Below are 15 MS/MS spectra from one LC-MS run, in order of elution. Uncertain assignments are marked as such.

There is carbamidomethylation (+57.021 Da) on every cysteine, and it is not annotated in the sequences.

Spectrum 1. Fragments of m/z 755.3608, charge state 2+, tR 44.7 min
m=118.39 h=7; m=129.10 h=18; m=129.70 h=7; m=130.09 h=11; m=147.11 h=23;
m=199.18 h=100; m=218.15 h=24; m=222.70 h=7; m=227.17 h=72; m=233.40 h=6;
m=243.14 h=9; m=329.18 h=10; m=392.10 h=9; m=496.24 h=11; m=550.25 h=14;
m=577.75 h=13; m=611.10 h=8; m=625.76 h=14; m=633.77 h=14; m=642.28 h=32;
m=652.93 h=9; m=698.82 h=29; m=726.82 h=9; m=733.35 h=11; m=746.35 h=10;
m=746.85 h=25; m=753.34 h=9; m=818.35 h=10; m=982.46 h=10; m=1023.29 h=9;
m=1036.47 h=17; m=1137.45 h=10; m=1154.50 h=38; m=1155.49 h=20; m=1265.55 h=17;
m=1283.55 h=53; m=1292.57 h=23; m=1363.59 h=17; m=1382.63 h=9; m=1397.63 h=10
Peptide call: LLEGDTQEQQQAK plus a sodium ion in place of a proton (+21.982 Da), site not determined
Est. probability: 0.90
Other contenders: none close
Fragment annotation:
- 129.10: y1-H2O
- 130.09: y1-NH3
- 147.11: y1
- 199.18: a2
- 218.15: y2
- 227.17: b2
- 243.14: LE internal
- 329.18: y3-NH3
- 577.75: y10++
- 633.77: y11-NH3++
- 642.28: y11++
- 698.82: y12++
- 746.35: precursor-H2O++
- 746.85: precursor-NH3++
- 753.34: y6
- 982.46: y8
- 1036.47: b9
- 1154.50: y10
- 1265.55: y11-H2O
- 1283.55: y11
- 1292.57: b11

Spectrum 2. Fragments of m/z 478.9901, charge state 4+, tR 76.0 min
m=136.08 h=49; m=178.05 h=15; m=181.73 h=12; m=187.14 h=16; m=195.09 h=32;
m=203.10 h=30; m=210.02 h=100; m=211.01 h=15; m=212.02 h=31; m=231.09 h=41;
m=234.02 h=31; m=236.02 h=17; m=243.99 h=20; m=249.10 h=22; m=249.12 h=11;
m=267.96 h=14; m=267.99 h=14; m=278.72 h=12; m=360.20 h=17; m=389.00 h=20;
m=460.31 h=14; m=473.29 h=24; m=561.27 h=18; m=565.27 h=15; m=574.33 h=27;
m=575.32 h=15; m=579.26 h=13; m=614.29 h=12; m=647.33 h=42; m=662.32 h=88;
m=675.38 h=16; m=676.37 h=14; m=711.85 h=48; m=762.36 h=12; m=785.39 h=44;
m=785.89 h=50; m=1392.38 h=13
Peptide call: LTEFVGHNPRN(+0.98)GTQWR
Est. probability: 0.85
Other contenders: anything else (confidence 0.15)
Fragment annotation:
- 187.14: a2
- 565.27: y9++
- 647.33: b6
- 662.32: b12++
- 711.85: y12++
- 762.36: y6
- 785.39: y13++
- 785.89: y13++ isotope

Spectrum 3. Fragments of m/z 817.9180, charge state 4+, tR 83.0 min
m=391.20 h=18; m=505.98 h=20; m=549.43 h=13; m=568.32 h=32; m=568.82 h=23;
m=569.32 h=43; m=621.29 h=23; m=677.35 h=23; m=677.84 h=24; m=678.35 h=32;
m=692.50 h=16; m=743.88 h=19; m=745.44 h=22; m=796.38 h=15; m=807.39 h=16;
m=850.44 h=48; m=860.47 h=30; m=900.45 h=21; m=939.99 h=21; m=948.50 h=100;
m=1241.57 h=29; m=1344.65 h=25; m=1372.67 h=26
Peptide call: RPTLSETDGGSASIPVGGVAASPADTSAPMRRR at M+1
Est. probability: 0.60
Other contenders: anything else (confidence 0.40)
Fragment annotation:
- 621.29: b13-H2O++
- 677.84: b14-H2O++
- 678.35: b14-H2O++ isotope
- 743.88: y14++
- 850.44: y17++
- 900.45: b8
- 939.99: y19-NH3++
- 948.50: y19++
- 1241.57: b13-H2O
- 1372.67: b14

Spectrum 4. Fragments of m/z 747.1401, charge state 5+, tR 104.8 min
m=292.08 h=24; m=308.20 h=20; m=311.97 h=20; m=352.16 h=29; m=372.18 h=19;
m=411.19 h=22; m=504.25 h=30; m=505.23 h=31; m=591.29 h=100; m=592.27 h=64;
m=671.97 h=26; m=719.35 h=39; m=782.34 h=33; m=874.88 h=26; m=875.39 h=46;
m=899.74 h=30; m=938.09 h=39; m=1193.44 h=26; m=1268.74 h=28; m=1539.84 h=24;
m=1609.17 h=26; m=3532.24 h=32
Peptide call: VDHFHANN(+0.98)QYQHAWPLLSHDDLGNSDQSNNTR
Est. probability: 0.40
Other contenders: VDHFHAN(+0.98)NQYQHAWPLLSHDDLGNSDQSNNTR (confidence 0.25); VDHFHANNQYQ(+0.98)HAWPLLSHDDLGNSDQSNNTR (confidence 0.05); VDHFHANNQ(+0.98)YQHAWPLLSHDDLGNSDQSNNTR (confidence 0.05); anything else (confidence 0.25)
Localization is not certain.
Fragment annotation, taking the likeliest candidate:
- 352.16: b3
- 411.19: b7++
- 504.25: y4
- 591.29: y5
- 719.35: y6
- 782.34: b13++
- 875.39: b14++
- 899.74: b23+++

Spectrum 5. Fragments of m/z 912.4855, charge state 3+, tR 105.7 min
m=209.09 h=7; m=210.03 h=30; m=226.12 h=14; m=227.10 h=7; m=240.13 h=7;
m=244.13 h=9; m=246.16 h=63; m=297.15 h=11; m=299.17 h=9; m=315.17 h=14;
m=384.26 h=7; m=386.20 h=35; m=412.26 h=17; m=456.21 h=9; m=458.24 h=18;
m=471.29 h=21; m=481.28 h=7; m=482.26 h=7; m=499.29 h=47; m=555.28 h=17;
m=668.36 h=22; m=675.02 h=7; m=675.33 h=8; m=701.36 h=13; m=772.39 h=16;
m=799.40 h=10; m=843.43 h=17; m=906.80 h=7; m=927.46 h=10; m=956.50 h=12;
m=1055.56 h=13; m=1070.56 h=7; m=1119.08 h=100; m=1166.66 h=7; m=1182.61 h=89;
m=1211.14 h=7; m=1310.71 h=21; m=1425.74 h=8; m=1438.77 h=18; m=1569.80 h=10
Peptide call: DKAAIPTQEVLMQKPELAAGSVPN(+0.98)AR
Est. probability: 0.99
Other contenders: none close
Fragment annotation:
- 226.12: b2-H2O
- 227.10: b2-NH3
- 244.13: b2
- 246.16: y2
- 297.15: b3-H2O
- 315.17: b3
- 384.26: KAAI internal
- 386.20: b4
- 456.21: PTQE internal
- 458.24: y4
- 471.29: a5
- 481.28: b5-H2O
- 482.26: b5-NH3
- 499.29: b5
- 555.28: PTQEV internal
- 668.36: PTQEVL internal
- 701.36: y7
- 772.39: y8
- 843.43: y9
- 906.80: precursor-NH3+++
- 956.50: y10
- 1070.56: y20++
- 1119.08: y21++
- 1182.61: y12
- 1211.14: y23++
- 1310.71: y13
- 1425.74: b13
- 1438.77: y14
- 1569.80: y15

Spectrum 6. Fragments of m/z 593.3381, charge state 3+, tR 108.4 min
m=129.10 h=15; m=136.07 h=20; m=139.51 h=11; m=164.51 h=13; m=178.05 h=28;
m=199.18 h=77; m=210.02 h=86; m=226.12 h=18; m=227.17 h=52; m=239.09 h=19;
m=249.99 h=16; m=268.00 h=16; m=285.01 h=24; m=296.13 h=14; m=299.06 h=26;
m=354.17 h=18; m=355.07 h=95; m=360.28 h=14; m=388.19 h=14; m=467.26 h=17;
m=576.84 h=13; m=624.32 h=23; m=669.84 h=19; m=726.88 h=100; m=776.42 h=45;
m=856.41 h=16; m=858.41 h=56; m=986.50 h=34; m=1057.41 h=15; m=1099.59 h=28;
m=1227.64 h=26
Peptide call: IIVPQQLKAYGGTFSR
Est. probability: 0.90
Other contenders: none close
Fragment annotation:
- 136.07: imm(Y)
- 199.18: a2
- 226.12: PQ internal
- 227.17: b2
- 354.17: PQQ internal
- 467.26: PQQL internal
- 624.32: y6
- 669.84: y12-NH3++
- 726.88: y13++
- 776.42: y14++
- 858.41: y8
- 986.50: y9
- 1099.59: y10
- 1227.64: y11

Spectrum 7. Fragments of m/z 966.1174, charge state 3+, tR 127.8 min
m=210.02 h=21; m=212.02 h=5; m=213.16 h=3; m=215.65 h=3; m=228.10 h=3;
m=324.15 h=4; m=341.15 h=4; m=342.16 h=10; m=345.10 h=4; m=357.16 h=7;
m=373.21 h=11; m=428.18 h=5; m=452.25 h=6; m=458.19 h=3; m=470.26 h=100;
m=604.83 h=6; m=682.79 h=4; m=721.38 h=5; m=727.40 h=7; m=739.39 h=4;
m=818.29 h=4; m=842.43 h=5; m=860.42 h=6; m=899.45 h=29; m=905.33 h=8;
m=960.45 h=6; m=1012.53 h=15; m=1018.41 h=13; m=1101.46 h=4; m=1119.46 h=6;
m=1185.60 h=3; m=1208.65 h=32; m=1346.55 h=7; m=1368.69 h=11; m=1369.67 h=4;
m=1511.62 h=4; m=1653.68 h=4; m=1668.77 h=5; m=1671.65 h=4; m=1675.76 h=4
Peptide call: SPNESSM(+15.99)GDITSGTFCPVIGDASVPPEK at M+1
Est. probability: 0.85
Other contenders: SPNESSMGDITSGTFCP(+15.99)VIGDASVPPEK at M+1 (confidence 0.05)
Localization is not certain.
Fragment annotation, taking the likeliest candidate:
- 213.16: VI internal
- 341.15: PNE internal
- 357.16: CPV internal
- 373.21: y3
- 428.18: b4
- 452.25: y4-H2O
- 470.26: y4
- 604.83: y12++
- 727.40: y7
- 842.43: y8
- 899.45: y9
- 1012.53: y10
- 1208.65: y12
- 1368.69: y13

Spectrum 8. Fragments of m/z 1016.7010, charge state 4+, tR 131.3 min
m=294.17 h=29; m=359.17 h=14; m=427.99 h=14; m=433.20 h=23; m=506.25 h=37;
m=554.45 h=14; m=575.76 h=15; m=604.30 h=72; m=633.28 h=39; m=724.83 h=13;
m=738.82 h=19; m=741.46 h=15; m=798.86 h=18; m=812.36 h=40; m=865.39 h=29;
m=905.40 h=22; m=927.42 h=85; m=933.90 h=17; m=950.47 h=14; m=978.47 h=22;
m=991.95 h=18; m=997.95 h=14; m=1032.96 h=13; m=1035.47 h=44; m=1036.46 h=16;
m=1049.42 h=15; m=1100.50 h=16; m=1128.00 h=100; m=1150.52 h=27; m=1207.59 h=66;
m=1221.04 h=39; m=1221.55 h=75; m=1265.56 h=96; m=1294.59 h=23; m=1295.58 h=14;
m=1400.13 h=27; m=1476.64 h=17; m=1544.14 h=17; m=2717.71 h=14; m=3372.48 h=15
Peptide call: HRPDGSTNIGDDPNFWGQSEPTMMAN(+0.98)GSMQSLWSRR
Est. probability: 0.90
Other contenders: none close
Fragment annotation:
- 294.17: b2
- 359.17: PNF internal
- 433.20: b8++
- 506.25: b4
- 575.76: b11++
- 604.30: y10++
- 633.28: b12++
- 738.82: b14++
- 812.36: b15++
- 865.39: b8
- 905.40: b16++
- 927.42: y16++
- 933.90: b17++
- 978.47: b9
- 991.95: y17++
- 997.95: b18++
- 1032.96: b19-NH3++
- 1035.47: y18++
- 1128.00: y20++
- 1150.52: b11
- 1207.59: y10
- 1221.04: y21++
- 1221.55: y21++ isotope
- 1265.56: b12
- 1294.59: y22++
- 1400.13: y24++
- 1476.64: b14

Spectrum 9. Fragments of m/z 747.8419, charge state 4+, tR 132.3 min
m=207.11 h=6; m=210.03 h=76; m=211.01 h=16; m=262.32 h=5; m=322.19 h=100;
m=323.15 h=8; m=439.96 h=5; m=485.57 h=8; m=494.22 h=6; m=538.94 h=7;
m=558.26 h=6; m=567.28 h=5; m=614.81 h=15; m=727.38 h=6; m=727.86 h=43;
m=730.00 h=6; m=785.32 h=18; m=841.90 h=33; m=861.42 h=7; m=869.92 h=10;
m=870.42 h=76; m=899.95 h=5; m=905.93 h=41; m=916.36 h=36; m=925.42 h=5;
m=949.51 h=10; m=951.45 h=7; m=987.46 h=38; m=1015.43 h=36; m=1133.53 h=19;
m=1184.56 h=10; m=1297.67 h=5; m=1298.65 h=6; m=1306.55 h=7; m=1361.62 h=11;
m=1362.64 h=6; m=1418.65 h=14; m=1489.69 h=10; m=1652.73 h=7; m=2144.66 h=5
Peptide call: GQHPSYDMVYAGPMPEIFPN(+0.98)RYDFR
Est. probability: 0.85
Other contenders: anything else (confidence 0.15)
Fragment annotation:
- 322.19: y2
- 323.15: b3
- 485.57: y11+++
- 614.81: y9++
- 727.86: y11++
- 785.32: b7
- 841.90: y13++
- 861.42: y14-H2O++
- 870.42: y14++
- 905.93: y15++
- 916.36: b8
- 987.46: y16++
- 1015.43: b9
- 1306.55: b12

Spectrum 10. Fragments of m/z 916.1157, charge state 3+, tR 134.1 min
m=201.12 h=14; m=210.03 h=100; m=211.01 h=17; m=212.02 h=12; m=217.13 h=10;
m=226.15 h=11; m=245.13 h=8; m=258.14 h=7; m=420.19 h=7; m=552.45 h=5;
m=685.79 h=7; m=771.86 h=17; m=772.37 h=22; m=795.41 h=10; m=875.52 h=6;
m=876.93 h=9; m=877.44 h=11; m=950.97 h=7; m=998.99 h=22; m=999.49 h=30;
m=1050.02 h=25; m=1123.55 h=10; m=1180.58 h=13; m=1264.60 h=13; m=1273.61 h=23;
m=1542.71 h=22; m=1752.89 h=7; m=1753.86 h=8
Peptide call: SLGENFTPFPLPKYDEDFGYGPVR at M+1
Est. probability: 0.80
Other contenders: SLGEN(+0.98)FTPFPLPKYDEDFGYGPVR (confidence 0.10)
The extra dalton could be deamidation or an isotope peak.
Fragment annotation, taking the likeliest candidate:
- 201.12: b2
- 258.14: b3
- 771.86: y13++
- 772.37: y13++ isotope
- 795.41: y7
- 876.93: y15++
- 877.44: y15++ isotope
- 998.99: y17++
- 999.49: y17++ isotope
- 1542.71: y13

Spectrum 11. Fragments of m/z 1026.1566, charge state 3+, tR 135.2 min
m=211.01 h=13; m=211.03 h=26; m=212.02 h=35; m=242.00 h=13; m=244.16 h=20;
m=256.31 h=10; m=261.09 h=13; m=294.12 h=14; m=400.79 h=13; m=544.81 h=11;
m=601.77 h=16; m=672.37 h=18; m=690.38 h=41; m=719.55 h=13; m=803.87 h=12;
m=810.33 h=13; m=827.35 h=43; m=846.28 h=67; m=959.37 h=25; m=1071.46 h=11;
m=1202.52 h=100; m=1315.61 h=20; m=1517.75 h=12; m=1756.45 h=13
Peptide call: VTLTFQPASENQAEMLLPMEEDEDIPK at M+1
Est. probability: 0.55
Other contenders: anything else (confidence 0.45)
Fragment annotation:
- 244.16: y2
- 601.77: y10++
- 672.37: b6-H2O
- 690.38: b6
- 1202.52: y10
- 1315.61: y11

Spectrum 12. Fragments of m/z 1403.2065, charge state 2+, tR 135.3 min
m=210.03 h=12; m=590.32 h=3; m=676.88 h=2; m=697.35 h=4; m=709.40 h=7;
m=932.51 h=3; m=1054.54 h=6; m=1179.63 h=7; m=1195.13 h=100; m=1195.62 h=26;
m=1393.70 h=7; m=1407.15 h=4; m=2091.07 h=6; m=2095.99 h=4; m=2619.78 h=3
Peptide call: NWDPAIPLFLEDVDEQGRPPPSVGR at M+1
Est. probability: 0.60
Other contenders: anything else (confidence 0.40)
Fragment annotation:
- 709.40: y7
- 1054.54: b9
- 1179.63: y11
- 1195.13: y22++
- 1393.70: y13
- 2091.07: y19-NH3
- 2095.99: b18

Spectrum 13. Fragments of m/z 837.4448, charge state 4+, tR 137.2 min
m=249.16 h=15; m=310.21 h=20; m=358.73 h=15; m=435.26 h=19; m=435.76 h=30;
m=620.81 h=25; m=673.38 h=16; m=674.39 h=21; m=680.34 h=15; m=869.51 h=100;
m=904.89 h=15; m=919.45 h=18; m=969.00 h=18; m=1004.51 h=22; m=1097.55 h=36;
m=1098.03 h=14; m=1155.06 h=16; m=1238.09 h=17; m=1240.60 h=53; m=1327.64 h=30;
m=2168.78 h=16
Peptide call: YIEGMLKQYERDPTLVAPSWVPVLENLGK at M+1
Est. probability: 0.60
Other contenders: anything else (confidence 0.40)
Fragment annotation:
- 249.16: a2
- 310.21: PVL internal
- 435.26: y8++
- 435.76: y8++ isotope
- 673.38: y6
- 674.39: y6 isotope
- 869.51: y8
- 919.45: b15++
- 969.00: b16++
- 1004.51: b17++

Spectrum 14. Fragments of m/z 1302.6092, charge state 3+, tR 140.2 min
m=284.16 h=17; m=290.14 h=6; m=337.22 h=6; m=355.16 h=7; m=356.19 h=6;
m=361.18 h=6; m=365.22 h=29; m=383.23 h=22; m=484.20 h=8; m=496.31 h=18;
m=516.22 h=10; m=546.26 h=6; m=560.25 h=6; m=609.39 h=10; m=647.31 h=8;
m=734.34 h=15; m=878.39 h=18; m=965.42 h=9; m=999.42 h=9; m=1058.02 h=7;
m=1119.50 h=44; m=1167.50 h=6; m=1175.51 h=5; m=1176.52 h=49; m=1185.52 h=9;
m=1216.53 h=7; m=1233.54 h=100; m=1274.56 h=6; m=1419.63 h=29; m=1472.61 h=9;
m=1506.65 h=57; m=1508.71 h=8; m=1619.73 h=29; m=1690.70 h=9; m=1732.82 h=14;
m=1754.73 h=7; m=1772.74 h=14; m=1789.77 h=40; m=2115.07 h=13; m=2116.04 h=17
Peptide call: GLANCPEQESVGDDFAVPVSVILSWGGPGSGSSTNAADR at M+2
Est. probability: 0.99
Other contenders: none close
Fragment annotation:
- 284.16: PVS internal
- 290.14: y2
- 355.16: PEQ internal
- 356.19: b4
- 361.18: y3
- 383.23: VPVS internal
- 484.20: PEQE internal
- 496.31: PVSVI internal
- 516.22: b5
- 546.26: y5
- 560.25: y12++
- 609.39: PVSVIL internal
- 647.31: y6
- 734.34: y7
- 878.39: y9
- 965.42: y10
- 999.42: b9
- 1058.02: y22++
- 1119.50: y12
- 1167.50: b11-H2O
- 1176.52: y13
- 1185.52: b11
- 1216.53: y14-NH3
- 1233.54: y14
- 1419.63: y15
- 1472.61: b14
- 1506.65: y16
- 1508.71: y31-H2O++
- 1619.73: y17
- 1690.70: b16
- 1732.82: y18
- 1772.74: b17-NH3
- 1789.77: b17
- 2115.07: y22

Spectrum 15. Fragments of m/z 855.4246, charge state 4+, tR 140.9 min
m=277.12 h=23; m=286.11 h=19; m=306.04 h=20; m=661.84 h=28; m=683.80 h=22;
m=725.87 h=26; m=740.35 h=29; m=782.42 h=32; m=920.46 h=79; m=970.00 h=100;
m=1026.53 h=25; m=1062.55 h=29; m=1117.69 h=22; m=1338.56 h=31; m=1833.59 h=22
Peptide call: ELMSRGDTEFEALVEFIQGASYDQLISGRR at M+1
Est. probability: 0.45
Other contenders: ELM(+15.99)ARGDTEFEALVEFIQGASYDQLISGRR at M+1 (confidence 0.15); anything else (confidence 0.40)
Another sequence also explains some of the peaks.
Fragment annotation, taking the likeliest candidate:
- 277.12: EF internal
- 661.84: y12++
- 683.80: b12++
- 725.87: y13++
- 740.35: b13++
- 782.42: y14++
- 920.46: y16++
- 970.00: y17++
- 1026.53: y18++

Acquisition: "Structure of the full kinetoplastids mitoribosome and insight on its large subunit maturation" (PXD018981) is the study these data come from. Species in the dataset: Leishmania tarentolae and Trypanosoma cruzi cruzi. Cleavage enzyme: trypsin. The experiment used Q Exactive as its mass spectrometer.